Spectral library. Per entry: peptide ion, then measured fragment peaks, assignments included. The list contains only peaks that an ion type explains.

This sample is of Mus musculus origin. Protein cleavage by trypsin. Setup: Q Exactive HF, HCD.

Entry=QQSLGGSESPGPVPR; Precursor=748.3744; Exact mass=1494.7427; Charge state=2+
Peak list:
(157.11,5) = y1-18
(158.09,6) = y1-17
(173.13,7) = internal SL-28
(175.12,74) = y1
(197.13,6) = internal PV
(201.12,7) = internal SL
(216.10,8) = internal QS
(239.11,32) = b2-18
(240.10,41) = b2-17
(255.14,7) = y2-17
(257.12,20) = b2
(272.17,31) = y2
(326.14,8) = b3-18
(327.13,33) = b3-17
(439.23,6) = b4-18
(440.21,7) = b4-17
(525.31,7) = y5
(622.36,42) = y6
(709.40,24) = y7
(739.37,40) = prec-18(2+)
(838.43,14) = y8
(925.47,16) = y9
(982.49,37) = y10
(1039.51,100) = y11
(1152.60,19) = y12
(1239.63,59) = y13
Assignment confidence: confident, 99%

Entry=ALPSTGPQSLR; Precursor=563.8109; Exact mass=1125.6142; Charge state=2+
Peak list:
(127.09,4) = internal GP-28
(155.08,11) = internal GP
(157.10,46) = internal PS-28
(157.13,58) = a2
(167.08,19) = internal PS-18
(175.12,33) = y1
(185.09,44) = internal PS
(185.13,13) = b2
(226.12,4) = internal PQ
(268.13,25) = internal PST-18
(286.14,4) = internal PST
(300.68,16) = y5(2+)
(370.71,21) = y7-18(2+)
(375.23,11) = y3
(471.75,59) = y9(2+)
(503.29,9) = y4
(600.34,33) = y5
(640.34,5) = y6-17
(657.37,66) = y6
(758.41,85) = y7
(827.43,11) = y8-18
(845.44,100) = y8
(925.46,9) = y9-17
(942.50,78) = y9
Assignment confidence: confident, 99%

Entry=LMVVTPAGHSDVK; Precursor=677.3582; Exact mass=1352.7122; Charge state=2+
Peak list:
(129.10,36) = y1-18
(130.09,9) = y1-17
(147.11,17) = y1
(171.15,14) = internal VV-28
(199.14,12) = internal VV
(201.12,11) = internal VT
(203.12,9) = internal MV-28
(217.14,65) = a2
(231.11,10) = internal MV
(245.13,100) = b2
(246.18,14) = y2
(282.18,3) = internal VVT-18
(300.19,4) = internal VVT
(344.20,28) = b3
(363.17,4) = internal PAGH
(448.24,4) = y4
(565.23,14) = internal PAGHSD
(585.30,3) = y5
(642.31,11) = y6
(713.35,3) = y7
(792.40,4) = y8-18
(810.41,63) = y8
(893.44,3) = y9-18
(911.46,33) = y9
(992.52,3) = y10-18
(1010.52,21) = y10
(1109.59,16) = y11
Assignment confidence: confident, 99%

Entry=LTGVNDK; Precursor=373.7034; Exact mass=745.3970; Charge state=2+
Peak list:
(129.10,100) = y1-18
(130.09,44) = y1-17
(147.11,51) = y1
(187.14,30) = a2
(197.13,18) = b2-18
(215.14,22) = b2
(240.13,9) = internal TGV-18
(244.13,11) = y2-18
(258.14,17) = internal TGV
(262.14,34) = y2
(359.15,18) = y3-17
(376.18,40) = y3
(475.25,5) = y4
(532.27,45) = y5
(615.30,6) = y6-18
(633.32,50) = y6
Assignment confidence: confident, 99%